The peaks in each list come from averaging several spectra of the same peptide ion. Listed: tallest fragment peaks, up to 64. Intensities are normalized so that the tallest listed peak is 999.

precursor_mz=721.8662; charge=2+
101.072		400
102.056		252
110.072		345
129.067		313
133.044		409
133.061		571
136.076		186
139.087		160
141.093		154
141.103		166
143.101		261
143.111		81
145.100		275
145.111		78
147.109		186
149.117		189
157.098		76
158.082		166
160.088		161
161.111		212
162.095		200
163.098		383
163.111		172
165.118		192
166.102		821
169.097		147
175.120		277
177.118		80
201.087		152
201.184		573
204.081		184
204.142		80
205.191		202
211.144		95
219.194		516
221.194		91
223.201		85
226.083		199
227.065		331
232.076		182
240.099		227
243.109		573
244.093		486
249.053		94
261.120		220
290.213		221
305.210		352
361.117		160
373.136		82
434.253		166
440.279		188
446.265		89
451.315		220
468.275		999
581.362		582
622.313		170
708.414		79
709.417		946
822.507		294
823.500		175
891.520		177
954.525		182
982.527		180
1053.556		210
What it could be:
* [iTRAQ8plex]-YLQLC[Carbamidomethyl]AEQN (99%)
Calculated monoisotopic mass: 1441.7178 Da; From protein: 2-oxoglutarate dehydrogenase E1 component (sucA, P0AFG3); Order not shown by the fragments: none
Peak assignments:
- y1, 133.061
- y2, 261.120
- b1, 468.275
- b2, 581.362
- b3, 709.417
- b4, 822.507
- b5, 982.527
- b6, 1053.556
- y2-H2O, 243.109
- y2-NH3, 244.093
- y3-NH3, 373.136
- a1, 440.279
- internal C[Carbamidomethyl]AE, 361.117
- Q immonium, 101.072
- E immonium, 102.056
- C(cam) immonium, 133.044
- Y immonium, 136.076
- intact tag, 305.210
- b4 isotope, 823.500

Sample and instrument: In terms of species, the sample is from Escherichia coli. Fragmentation: HCD.